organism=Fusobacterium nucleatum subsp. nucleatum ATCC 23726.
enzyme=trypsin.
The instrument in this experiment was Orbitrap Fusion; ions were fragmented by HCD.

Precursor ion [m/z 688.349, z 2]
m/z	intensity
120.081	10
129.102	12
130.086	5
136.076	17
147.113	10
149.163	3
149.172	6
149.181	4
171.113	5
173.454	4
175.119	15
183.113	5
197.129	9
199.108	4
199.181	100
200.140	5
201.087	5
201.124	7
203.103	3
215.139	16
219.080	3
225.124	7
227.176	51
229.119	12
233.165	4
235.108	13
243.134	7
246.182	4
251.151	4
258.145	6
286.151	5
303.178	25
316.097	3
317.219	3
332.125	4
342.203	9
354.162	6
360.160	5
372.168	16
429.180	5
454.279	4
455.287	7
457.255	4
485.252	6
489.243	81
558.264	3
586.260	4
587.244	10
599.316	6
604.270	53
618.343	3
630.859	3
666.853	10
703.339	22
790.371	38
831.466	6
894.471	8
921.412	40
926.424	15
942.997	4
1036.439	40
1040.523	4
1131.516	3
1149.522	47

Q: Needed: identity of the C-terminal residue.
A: Arginine, written R.

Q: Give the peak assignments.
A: 175.119 y1; 199.181 a2; 201.124 int. LD-CO; 219.080 int. MS; 227.176 b2; 229.119 int. LD; 286.151 y2-NH3; 303.178 y2; 342.203 int. ILD; 360.160 int. LDM; 455.287 b4; 489.243 y4; 586.260 y5-H2O; 587.244 y5-NH3; 604.270 y5; 703.339 y6; 790.371 y7; 921.412 y8; 1036.439 y9; 1131.516 y10-H2O; 1149.522 y10

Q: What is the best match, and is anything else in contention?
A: LILDMSVN(+0.98)GEQR
Estimated confidence: 0.99